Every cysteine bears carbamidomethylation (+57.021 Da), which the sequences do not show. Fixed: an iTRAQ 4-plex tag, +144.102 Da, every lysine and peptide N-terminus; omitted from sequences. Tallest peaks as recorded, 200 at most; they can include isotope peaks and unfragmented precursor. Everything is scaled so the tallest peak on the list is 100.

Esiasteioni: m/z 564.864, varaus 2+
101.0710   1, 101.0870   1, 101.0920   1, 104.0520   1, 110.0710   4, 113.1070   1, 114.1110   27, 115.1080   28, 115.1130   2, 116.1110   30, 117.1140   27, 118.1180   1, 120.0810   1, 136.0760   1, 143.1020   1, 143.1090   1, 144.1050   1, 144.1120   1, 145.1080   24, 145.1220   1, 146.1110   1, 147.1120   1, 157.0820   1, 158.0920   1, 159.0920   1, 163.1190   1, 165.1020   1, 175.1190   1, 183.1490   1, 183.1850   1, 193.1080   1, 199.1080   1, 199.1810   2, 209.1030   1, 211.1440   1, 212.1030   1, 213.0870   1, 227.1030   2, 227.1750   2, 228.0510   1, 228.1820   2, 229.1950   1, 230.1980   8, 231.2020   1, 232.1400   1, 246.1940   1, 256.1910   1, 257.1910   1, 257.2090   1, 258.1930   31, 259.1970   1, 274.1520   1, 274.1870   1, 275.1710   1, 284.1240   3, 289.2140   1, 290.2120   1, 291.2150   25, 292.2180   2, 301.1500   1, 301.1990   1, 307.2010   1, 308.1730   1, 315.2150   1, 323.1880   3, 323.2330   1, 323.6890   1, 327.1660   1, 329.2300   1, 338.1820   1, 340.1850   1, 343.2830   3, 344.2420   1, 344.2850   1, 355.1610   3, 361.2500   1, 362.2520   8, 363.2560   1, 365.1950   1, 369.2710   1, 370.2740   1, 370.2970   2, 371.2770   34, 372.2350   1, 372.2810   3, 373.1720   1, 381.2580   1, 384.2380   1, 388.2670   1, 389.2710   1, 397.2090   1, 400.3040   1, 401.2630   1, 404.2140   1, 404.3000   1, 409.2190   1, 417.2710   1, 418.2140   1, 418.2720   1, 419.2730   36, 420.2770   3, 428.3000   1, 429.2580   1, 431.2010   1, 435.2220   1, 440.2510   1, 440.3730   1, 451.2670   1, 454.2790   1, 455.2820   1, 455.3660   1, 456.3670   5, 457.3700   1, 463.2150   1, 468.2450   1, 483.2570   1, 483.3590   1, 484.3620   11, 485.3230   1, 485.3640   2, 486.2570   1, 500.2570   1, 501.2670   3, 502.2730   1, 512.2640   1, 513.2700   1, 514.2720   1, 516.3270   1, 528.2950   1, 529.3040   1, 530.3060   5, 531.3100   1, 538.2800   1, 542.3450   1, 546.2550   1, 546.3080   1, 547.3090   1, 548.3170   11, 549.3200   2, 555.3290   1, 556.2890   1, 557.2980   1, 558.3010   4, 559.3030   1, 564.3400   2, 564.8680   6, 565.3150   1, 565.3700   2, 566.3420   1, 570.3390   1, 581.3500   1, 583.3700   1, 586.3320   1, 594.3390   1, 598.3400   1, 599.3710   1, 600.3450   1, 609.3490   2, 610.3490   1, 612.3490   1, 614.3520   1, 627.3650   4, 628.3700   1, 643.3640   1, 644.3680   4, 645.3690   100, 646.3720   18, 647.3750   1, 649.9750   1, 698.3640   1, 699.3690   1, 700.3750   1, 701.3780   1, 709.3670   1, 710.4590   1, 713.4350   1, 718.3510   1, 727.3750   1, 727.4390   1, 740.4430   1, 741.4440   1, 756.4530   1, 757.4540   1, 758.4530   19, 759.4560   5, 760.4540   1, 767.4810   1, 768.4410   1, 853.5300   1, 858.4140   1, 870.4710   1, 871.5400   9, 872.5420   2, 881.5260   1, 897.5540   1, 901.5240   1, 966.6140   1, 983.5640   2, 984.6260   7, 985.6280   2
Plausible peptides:
#1 IILPEGAK	very high
Calculated monoisotopic mass: 1127.7158 Da
Matched intensity: 84%
Cleavages seen: 7 of 7
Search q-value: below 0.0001
Protein: Dolichyl-diphosphooligosaccharide--protein glycosyltransferase subunit 1 (Rpn1, Q91YQ5)
Location: 373-380
Order not fixed by the main ion series: none
What each peak is: 645.3690: y5 | 419.2730: y3 | 371.2770: b2 | 258.1930: b1 | 116.1110: reporter ion | 115.1080: reporter ion | 117.1140: reporter ion | 114.1110: reporter ion | 291.2150: y1 | 145.1080: whole tag | 758.4530: y6 | 646.3720: y5 M+1 | 484.3620: b3 | 548.3170: y4 | 871.5400: y7 | 230.1980: a1 | 362.2520: y2 | 564.8680: parent^2 | 456.3670: a3 | 530.3060: y4-H2O | 759.4560: y6 M+1 | 420.2770: y3 M+1 | 372.2810: b2 M+1 | 343.2830: a2 | 284.1240: int(PEG) | 355.1610: int(PEGA) | 323.1880: y5^2 | 872.5420: y7 M+1 | 565.3700: parent^2 M+1 | 227.1030: int(PE) | 115.1130: reporter ion | 549.3200: y4 M+1 | 485.3640: b3 M+1 | 292.2180: y1 M+1 | 227.1750: int(IL) | 199.1810: int(IL-CO) | 259.1970: b1 M+1 | 199.1080: int(PE-CO) | 740.4430: y6-H2O | 183.1490: int(LP-CO) | 211.1440: int(LP) | 531.3100: y4-H2O M+1 | 457.3700: a3 M+1 | 363.2560: y2 M+1 | 118.1180: reporter ion M+1 | 146.1110: whole tag M+1 | 401.2630: y3-H2O | 647.3750: y5 M+2 | 274.1870: y1-NH3 | 340.1850: int(LPE) | 231.2020: a1 M+1 | 853.5300: y7-H2O | 741.4440: y6-H2O M+1 | 710.4590: b5 | 323.6890: y5^2 M+1 | 397.2090: int(LPEG) | 344.2850: a2 M+1 | 344.2420: y2-H2O | 767.4810: b6 | 760.4540: y6 M+2

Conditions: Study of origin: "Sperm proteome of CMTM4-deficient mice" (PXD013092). Biological source: Mus musculus. Experimental condition: material: sperm; itraq mix: Cmtm4 knockout and wild type. Enzyme used for proteolysis: trypsin. Recorded on Q Exactive.